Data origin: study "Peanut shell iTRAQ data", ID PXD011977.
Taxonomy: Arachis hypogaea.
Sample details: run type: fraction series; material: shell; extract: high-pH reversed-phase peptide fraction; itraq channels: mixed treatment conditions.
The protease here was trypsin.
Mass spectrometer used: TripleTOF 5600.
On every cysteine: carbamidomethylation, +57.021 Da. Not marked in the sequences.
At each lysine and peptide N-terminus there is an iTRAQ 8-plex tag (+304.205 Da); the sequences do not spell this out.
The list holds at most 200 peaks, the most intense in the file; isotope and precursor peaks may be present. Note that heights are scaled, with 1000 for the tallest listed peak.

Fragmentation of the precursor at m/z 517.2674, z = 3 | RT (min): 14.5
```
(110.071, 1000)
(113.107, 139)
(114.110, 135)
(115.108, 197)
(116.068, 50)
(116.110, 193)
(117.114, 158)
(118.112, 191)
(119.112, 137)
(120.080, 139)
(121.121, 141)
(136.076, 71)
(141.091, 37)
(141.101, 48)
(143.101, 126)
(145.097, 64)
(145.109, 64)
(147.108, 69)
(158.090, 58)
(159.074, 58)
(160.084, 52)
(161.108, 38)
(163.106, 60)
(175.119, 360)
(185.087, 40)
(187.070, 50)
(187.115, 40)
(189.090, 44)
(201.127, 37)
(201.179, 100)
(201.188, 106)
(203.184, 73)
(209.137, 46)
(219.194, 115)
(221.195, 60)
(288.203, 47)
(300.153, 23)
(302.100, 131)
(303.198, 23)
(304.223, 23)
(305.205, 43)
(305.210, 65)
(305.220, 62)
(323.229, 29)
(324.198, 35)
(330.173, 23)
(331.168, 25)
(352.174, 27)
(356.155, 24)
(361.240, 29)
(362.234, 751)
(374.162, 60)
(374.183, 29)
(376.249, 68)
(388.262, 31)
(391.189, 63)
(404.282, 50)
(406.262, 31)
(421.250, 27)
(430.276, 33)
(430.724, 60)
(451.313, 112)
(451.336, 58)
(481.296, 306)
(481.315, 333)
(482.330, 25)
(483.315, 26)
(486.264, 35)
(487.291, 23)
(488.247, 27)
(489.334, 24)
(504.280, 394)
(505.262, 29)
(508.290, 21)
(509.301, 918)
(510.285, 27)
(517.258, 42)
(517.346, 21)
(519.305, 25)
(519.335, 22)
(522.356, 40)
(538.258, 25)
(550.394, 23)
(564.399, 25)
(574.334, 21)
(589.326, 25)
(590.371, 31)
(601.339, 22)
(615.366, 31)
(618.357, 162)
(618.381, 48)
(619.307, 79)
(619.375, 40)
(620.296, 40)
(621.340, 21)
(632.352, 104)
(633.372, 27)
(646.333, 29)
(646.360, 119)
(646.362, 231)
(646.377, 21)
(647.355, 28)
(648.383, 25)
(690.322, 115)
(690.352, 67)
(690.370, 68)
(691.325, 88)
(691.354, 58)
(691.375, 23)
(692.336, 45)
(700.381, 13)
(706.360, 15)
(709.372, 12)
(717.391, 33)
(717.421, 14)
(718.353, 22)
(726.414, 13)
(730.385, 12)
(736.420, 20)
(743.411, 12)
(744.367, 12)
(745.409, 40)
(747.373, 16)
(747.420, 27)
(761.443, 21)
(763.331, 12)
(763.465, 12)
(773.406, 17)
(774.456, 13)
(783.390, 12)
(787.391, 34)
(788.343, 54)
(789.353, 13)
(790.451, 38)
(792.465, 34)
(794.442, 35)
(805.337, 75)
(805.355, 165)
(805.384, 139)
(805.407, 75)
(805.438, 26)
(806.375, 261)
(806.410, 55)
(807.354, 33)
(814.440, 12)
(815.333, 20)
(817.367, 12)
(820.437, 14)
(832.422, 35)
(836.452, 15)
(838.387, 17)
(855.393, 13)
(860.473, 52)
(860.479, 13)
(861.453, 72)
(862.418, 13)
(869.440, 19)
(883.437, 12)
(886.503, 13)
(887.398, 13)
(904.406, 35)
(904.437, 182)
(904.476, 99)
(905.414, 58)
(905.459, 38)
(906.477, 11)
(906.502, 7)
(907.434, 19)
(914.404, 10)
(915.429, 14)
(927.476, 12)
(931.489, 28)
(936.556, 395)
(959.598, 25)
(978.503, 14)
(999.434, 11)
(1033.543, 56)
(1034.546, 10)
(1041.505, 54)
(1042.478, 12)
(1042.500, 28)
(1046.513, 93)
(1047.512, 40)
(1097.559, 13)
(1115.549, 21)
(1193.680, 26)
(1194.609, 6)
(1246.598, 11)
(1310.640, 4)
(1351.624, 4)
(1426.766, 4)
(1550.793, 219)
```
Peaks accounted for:
y1 +R: 175.12
y3 +TD: 391.19
y4 +L: 504.28
y5 +D: 619.31
y6 +A: 690.35
y7 +D: 805.36
y8 +V: 904.44
y9 +H: 1041.51
b1 +G: 362.23
b2 +F: 509.30
b3 +H: 646.36
b5 +VD: 860.47
b5^2: 430.72
b6 +A: 931.49
b7 +D: 1046.51
y1-NH3: 158.09
y3-NH3: 374.16
y4-H2O: 486.26
y7-NH3: 788.34
y8-NH3: 887.40
a2: 481.32
a3: 618.36
internal DA: 187.07
internal ADL: 300.15
internal DAD: 302.10
imm H: 110.07
cleaved tag: 305.21
tag reporter: 113.11
tag reporter: 114.11
tag reporter: 115.11
tag reporter: 116.11
tag reporter: 117.11
tag reporter: 118.11
tag reporter: 119.11
tag reporter: 121.12
y6 M+1: 691.35
y7-NH3 M+1: 789.35
y9 M+1: 1042.50
b7 M+1: 1047.51
Shortlist:
  GFHVDADLTDR	very high
PTMs: only the fixed ones
Monoisotopic mass: 1548.7839 Da
Mass error: -2.3 ppm
Bond coverage: 9 of 10
Measured neutral mass: 1548.780 Da